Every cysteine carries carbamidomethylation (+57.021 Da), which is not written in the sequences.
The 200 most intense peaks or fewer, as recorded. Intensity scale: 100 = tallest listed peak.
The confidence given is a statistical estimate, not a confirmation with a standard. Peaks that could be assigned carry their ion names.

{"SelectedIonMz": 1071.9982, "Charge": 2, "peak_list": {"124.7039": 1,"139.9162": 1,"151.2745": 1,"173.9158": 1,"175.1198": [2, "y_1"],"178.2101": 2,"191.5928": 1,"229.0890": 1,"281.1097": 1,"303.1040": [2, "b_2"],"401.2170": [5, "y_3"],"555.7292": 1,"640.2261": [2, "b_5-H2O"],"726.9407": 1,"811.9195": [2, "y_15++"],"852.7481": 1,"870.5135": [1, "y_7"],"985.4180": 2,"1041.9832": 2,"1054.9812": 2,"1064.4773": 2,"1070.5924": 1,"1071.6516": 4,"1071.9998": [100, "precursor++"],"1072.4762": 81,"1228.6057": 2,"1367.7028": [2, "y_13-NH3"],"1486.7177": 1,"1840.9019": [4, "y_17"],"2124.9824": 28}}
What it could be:
1) [+42.0106]-MEMSHTGGAEAESLLRPER	fairly confident, 90%
Mods: acetylation on the N-terminus; Monoisotopic mass: 2141.9834 Da; Explained intensity: 46%; Bonds covered: 5 of 18; Residues the ladder does not order: M1-E2, M3-S4, H5-E12, S13-R16, P17-E18

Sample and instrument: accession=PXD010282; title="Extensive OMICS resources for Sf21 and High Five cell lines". The study's record names Spodoptera frugiperda and Trichoplusia ni. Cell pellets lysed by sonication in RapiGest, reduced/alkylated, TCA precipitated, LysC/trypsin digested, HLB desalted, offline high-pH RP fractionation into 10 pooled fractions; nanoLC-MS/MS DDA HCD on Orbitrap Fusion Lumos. Experimental condition: strain: High Five; material: cells; extract: tryptic peptides, high pH reversed-phase prefractionated; method: MaxQuant Andromeda peak list, HCD FTMS. The enzyme used for digestion was trypsin. The software merged each recognised isotope cluster into one peak at charge 1.